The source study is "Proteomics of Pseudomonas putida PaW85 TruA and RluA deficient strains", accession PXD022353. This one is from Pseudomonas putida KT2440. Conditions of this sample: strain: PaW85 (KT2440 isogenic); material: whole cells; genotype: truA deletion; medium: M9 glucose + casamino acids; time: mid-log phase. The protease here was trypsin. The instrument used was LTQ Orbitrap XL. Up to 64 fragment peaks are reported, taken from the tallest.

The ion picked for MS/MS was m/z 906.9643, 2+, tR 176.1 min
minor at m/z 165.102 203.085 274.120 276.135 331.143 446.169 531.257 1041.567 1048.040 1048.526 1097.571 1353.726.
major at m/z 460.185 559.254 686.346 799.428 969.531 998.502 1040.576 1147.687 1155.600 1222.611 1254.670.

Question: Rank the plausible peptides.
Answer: LGC(cam)EVVDAGILPDDLAR
Match probability: 0.99
Alternatives: none close

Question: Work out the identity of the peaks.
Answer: 331.14: b3 | 446.17: int GC(cam)EV | 460.19: b4 | 531.26: a5 | 559.25: b5 | 686.35: y6 | 799.43: y7 | 969.53: y9 | 1040.58: y10 | 1155.60: y11 | 1254.67: y12 | 1353.73: y13

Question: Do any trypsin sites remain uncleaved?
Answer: The peptide contains none.